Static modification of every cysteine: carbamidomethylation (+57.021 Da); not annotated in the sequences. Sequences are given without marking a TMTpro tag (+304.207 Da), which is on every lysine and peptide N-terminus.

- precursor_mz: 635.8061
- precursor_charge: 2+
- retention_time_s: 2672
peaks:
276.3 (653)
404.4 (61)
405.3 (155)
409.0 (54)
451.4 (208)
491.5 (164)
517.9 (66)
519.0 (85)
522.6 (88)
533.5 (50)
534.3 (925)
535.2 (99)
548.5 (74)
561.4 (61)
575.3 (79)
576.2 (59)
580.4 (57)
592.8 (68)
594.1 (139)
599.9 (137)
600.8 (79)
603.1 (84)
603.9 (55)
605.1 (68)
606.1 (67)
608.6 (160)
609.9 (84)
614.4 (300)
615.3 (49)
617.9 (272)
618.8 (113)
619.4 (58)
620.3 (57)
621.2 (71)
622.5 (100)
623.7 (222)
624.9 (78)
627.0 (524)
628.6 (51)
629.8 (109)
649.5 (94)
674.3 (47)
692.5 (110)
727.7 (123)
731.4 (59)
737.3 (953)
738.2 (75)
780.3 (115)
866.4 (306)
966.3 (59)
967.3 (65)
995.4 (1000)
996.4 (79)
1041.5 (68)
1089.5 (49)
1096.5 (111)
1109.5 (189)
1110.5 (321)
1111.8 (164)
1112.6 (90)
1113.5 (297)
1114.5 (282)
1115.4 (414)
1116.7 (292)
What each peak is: 276.3 = y2 +TR; 405.3 = y3 +E; 534.3 = y4 +E; 649.5 = y5 +D; 780.3 = y6 +M; 491.5 = b1 +W; 622.5 = b2 +M; 737.3 = b3 +D; 866.4 = b4 +E; 995.4 = b5 +E; 1096.5 = b6 +T; 627.0 = precursor-H2O++; 535.2 = y4 13C; 738.2 = b3 13C; 996.4 = b5 13C
Candidate: WMDEETR 99%
Error: -0.6 ppm
From protein: Endothelin-converting enzyme 1 (ECE1, P42892)
Neutral mass: 1269.598 Da
Residues whose order the peaks leave open: none

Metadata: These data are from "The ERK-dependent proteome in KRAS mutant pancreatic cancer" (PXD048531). Species of origin: Homo sapiens. Enzymatic digestion was performed using trypsin. Instrument = Orbitrap Fusion Lumos; fragmentation = CID. The fragment scans are low resolution (about ±0.5 m/z).